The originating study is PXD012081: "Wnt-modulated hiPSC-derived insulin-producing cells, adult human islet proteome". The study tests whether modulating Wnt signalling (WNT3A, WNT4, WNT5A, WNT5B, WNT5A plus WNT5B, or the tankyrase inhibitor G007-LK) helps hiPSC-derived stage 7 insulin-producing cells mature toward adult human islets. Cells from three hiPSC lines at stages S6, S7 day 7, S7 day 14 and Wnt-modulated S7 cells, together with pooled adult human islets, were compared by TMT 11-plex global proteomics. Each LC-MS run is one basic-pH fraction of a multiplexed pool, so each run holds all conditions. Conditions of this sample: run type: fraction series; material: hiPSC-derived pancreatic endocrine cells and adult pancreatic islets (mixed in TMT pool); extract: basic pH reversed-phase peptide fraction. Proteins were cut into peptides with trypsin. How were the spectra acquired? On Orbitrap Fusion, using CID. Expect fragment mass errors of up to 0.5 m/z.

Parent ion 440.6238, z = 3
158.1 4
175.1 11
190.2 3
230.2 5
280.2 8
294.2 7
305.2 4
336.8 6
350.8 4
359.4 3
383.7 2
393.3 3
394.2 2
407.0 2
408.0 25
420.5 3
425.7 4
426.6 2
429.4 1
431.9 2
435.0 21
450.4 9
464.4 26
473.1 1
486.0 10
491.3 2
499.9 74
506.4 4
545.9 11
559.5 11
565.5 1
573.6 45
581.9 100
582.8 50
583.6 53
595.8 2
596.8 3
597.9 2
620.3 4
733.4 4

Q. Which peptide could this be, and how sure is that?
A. [+229.1629]-K[+229.1629]LNLAFR - 99%

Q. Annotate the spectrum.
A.
499.9 → b5++
573.6 → b6++
464.4 → b4++
408.0 → b3++
435.0 → precursor-H2O+++
559.5 → a1
175.1 → y1
350.8 → b2++
733.4 → y6
620.3 → y5
305.2 → y2-NH3
158.1 → y1-NH3
506.4 → y4
393.3 → y3

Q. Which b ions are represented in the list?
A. b2, b3, b4, b5 and b6.

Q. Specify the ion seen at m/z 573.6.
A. Assignment for m/z 573.6: b6++, i.e. the first 6 residues (KLNLAF), charge 2+.